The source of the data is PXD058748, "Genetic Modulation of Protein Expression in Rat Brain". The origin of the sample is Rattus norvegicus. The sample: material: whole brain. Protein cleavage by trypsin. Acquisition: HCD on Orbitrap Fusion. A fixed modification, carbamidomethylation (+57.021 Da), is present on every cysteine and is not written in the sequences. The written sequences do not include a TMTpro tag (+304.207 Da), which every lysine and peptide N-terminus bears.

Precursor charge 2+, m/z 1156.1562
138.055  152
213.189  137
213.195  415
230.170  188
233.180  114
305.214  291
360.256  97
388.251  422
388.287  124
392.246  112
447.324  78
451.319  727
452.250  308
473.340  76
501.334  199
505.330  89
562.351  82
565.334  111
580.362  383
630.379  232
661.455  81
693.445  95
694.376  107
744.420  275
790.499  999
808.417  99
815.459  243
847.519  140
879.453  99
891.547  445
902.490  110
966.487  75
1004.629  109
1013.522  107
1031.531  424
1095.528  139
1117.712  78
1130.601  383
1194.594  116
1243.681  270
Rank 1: M(ox)IENASEVLITPLEK (confidence 99%)
Mods: oxidation on M1
Elemental formula: C90[13C]14H177N19[15N]4O32S
Monoisotopic mass: 2310.3002 Da
Matched intensity: 73%
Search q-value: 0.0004
Protein match: Rho GTPase-activating protein 26 (Arhgap26, A0A8I6APL5)
Position in protein: 104-118
Protein's organism: Rattus norvegicus
Measured neutral mass: 2310.298 Da
Peak assignments:
* 790.499 = y4
* 451.319 = y1
* 891.547 = y5
* 1031.531 = b7-CH4SO
* 580.362 = y2
* 1130.601 = b8-CH4SO
* 452.250 = b1
* 305.214 = whole tag
* 744.420 = b4-CH4SO
* 1243.681 = b9-CH4SO
* 815.459 = b5-CH4SO
* 630.379 = b3-CH4SO
* 501.334 = b2-CH4SO
* 1095.528 = b7
* 1194.594 = b8
* 565.334 = b2
* 902.490 = b6-CH4SO
* 1004.629 = y6
* 694.376 = b3
* 879.453 = b5
* 808.417 = b4
* 693.445 = y3
* 562.351 = y2-H2O
* 1117.712 = y7
* 966.487 = b6